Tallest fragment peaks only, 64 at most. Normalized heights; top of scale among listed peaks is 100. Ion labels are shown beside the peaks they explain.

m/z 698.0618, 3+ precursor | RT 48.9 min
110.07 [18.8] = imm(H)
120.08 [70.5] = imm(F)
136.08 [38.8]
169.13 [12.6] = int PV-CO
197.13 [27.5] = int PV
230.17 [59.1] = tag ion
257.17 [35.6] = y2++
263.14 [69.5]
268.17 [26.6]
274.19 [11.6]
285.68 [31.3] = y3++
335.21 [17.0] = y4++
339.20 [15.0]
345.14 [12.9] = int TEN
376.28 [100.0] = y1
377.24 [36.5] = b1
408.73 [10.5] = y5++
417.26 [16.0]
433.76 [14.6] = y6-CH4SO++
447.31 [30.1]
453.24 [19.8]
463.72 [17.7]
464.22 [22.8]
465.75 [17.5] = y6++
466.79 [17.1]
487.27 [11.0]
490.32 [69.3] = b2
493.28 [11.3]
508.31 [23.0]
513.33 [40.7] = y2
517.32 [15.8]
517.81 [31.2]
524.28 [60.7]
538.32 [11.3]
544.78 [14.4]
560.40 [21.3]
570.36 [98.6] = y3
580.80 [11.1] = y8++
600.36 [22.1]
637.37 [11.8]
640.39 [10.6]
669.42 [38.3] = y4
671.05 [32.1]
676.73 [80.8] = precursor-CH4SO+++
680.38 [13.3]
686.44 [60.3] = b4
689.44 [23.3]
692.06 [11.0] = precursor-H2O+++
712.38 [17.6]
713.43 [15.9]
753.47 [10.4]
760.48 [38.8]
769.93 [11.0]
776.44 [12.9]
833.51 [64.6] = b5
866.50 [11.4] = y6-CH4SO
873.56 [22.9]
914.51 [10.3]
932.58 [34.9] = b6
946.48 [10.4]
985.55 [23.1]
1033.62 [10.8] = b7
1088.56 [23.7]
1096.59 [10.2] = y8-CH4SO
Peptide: [TMT6plex]-FIPVFVTENM[Oxidation]VGHK[TMT6plex]
Confidence: very high, 99%
Chemical formula: C92[13C]8H156N20[15N]2O24S
Mass error: +2.1 ppm
Explained intensity: 56%
Backbone bonds with an ion: 12 of 13
Measured neutral mass: 2091.164 Da

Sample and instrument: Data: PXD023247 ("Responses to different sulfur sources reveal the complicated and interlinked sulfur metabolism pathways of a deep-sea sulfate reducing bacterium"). Derived from Oceanidesulfovibrio marinus. The sample: run type: fraction series; strain: CS1; material: cells. Enzyme: trypsin. Fragmentation was carried out by HCD, with Q Exactive Plus as the instrument.